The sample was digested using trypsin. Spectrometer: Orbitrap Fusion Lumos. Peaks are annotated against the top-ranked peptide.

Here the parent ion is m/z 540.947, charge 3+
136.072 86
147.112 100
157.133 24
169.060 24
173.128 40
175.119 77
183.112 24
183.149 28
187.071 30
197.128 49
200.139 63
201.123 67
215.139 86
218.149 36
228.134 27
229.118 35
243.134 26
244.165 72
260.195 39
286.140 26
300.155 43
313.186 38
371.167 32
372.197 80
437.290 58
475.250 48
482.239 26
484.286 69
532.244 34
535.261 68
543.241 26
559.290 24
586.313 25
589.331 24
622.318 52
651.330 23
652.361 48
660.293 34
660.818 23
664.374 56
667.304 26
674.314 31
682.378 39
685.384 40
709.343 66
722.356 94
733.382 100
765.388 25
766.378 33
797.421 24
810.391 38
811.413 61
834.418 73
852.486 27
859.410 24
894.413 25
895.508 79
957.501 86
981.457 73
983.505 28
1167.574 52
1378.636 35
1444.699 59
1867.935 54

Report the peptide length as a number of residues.
Residue count: 15.

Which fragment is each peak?
147.112 y1; 200.139 y2-H2O; 201.123 y2-NH3; 218.149 y2; 475.250 y5; 484.286 b4; 535.261 precursor-NH3^3; 622.318 y6; 664.374 b6-H2O; 674.314 y13-H2O^2; 682.378 b6; 709.343 y7; 810.391 y8

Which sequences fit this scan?
VRVEPTETSFADAAK
Reliability: 99%

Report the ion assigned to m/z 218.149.
m/z 218.149 is labelled y2, which refers to the last 2 residues (AK), charge 1+.